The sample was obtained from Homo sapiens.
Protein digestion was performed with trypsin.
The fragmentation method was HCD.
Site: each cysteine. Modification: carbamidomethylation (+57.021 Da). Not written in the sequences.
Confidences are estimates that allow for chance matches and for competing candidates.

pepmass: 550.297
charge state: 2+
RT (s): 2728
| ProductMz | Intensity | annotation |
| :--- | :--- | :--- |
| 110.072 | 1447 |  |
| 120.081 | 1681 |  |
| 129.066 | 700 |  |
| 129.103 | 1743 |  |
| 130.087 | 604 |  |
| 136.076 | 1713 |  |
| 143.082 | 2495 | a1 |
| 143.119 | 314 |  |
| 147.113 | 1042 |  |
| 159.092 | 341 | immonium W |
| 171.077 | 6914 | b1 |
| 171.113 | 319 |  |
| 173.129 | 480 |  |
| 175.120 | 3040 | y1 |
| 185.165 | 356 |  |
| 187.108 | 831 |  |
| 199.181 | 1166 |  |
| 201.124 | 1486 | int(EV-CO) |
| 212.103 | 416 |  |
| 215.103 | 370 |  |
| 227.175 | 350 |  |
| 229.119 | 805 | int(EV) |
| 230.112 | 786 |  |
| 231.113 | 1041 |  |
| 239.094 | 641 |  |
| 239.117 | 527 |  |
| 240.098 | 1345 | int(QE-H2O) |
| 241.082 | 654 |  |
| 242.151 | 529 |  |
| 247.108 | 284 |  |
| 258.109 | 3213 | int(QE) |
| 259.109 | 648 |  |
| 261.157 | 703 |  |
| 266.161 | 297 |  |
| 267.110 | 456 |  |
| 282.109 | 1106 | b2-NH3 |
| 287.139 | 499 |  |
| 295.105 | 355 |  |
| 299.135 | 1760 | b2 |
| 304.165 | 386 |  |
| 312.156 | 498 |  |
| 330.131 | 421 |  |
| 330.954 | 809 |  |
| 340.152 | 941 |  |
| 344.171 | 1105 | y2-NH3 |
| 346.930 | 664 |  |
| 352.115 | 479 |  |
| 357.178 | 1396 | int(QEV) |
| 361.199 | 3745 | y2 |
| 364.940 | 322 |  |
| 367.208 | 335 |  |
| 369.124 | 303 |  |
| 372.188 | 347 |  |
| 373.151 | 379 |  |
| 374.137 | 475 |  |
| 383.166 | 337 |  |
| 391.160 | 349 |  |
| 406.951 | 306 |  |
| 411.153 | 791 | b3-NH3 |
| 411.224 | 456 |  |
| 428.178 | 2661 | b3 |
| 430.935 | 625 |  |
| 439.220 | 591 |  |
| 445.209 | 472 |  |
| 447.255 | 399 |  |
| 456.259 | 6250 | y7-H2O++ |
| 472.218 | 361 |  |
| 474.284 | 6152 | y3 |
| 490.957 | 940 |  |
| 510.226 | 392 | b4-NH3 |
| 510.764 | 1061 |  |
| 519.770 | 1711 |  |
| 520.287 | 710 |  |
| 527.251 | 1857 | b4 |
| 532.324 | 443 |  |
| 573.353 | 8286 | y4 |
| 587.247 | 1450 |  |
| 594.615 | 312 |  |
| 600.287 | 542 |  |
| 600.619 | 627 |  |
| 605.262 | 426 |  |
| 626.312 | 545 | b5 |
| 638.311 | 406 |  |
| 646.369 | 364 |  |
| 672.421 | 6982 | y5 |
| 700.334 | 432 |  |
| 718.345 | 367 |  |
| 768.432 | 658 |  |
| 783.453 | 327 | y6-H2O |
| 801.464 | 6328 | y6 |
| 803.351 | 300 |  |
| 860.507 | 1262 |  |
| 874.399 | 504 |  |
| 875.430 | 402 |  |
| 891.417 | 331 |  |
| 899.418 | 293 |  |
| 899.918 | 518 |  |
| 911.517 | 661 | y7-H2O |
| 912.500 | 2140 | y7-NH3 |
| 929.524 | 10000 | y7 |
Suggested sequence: [Acetyl]-QQEVVLWR
Conf.: 99%
Modifications: acetylation on the N-terminus
Calculated monoisotopic mass: 1098.5822 Da
Explained intensity: 64%
Bond coverage: 7 of 7
Protein match: Vacuolar protein sorting-associated protein 26B (VPS26B, Q4G0F5)
Observed mass: 1098.579 Da